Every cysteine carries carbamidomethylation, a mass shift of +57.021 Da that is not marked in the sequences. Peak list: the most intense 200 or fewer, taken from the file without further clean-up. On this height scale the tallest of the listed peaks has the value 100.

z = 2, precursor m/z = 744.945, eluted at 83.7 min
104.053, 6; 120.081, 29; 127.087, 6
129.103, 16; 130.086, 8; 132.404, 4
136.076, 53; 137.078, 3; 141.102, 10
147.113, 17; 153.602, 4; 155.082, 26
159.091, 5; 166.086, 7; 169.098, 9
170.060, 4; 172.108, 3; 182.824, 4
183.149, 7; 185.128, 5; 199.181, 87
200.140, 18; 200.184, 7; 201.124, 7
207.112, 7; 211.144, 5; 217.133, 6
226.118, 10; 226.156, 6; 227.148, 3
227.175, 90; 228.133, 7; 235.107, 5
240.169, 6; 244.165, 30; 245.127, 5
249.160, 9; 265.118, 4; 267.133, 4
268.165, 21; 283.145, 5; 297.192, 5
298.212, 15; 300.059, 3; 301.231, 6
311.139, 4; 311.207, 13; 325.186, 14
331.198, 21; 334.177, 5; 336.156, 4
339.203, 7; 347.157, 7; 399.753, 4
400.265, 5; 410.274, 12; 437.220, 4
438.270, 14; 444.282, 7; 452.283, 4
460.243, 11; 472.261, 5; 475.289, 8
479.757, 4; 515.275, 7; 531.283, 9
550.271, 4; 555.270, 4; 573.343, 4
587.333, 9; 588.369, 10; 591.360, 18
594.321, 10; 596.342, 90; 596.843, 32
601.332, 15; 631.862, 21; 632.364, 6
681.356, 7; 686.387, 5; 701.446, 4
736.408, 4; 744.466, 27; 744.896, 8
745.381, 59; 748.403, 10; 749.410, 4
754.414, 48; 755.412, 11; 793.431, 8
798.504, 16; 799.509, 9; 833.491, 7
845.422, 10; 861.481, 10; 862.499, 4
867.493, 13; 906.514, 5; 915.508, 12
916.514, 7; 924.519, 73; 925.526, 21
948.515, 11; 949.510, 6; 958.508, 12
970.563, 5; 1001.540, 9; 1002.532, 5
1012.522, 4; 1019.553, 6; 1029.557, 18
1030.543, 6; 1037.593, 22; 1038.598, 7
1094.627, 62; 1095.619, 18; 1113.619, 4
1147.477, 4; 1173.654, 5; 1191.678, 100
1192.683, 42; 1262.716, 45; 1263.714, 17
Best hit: IIAPGLGIYFLSPK (99%)
Formula: C74H117N15O17
Bond coverage: 11 of 13
Protein: YngK protein (yngK, D8DY62)
Protein positions: 319-332
Organism: Segatella baroniae
Measured neutral mass: 1487.875 Da
Assigned peaks: 147.113 -> y1, 244.165 -> y2, 331.198 -> y3, 444.282 -> y4, 754.414 -> y6, 867.493 -> y7, 924.519 -> y8, 1037.593 -> y9, 1094.627 -> y10, 1191.678 -> y11, 596.342 -> y11++, 1262.716 -> y12, 631.862 -> y12++, 227.175 -> b2, 298.212 -> b3, 452.283 -> b5, 129.103 -> y1-H2O, 130.086 -> y1-NH3, 226.156 -> y2-H2O, 573.343 -> y5-H2O, 736.408 -> y6-H2O, 906.514 -> y8-H2O, 587.333 -> y11-H2O++, 199.181 -> a2, 127.087 -> internal PG-CO, 141.102 -> internal AP-CO, 155.082 -> internal PG, 169.098 -> internal AP, 185.128 -> internal IA, 201.124 -> internal LS, 226.118 -> internal APG, 228.133 -> internal GLG, 268.165 -> internal PGL, 283.145 -> internal YF-CO, 311.139 -> internal YF, 325.186 -> internal PGLG, 334.177 -> internal GIY, 339.203 -> internal IAPG, 438.270 -> internal PGLGI, 601.332 -> internal PGLGIY, 120.081 -> imm F, 136.076 -> imm Y, 137.078 -> imm Y M+1, 200.184 -> a2 M+1, 596.843 -> y11++ M+1, 632.364 -> y12++ M+1, 755.412 -> y6 M+1, 925.526 -> y8 M+1, 1038.598 -> y9 M+1, 1192.683 -> y11 M+1, 1263.714 -> y12 M+1
Probable second peptide in the scan: VGLIM[Oxidation]GVVTDMEGNPLIGATVK (3+, m/z 744.07): 475.289 -> y5, 588.369 -> y6, 686.387 -> b7, 798.504 -> y8, 1001.540 -> b10

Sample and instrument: Source organism: Segatella baroniae B14. Protein extraction, SDS-PAGE, in-gel tryptic digest, STAGE tips; nano-LC (C18, 110 min gradient) on Q Exactive HF-X, label-free quantification with MaxQuant. Recorded for this sample: strain: B14; material: cells; medium: M2-B. Proteins were proteolysed with trypsin. Precursor fragmentation: HCD.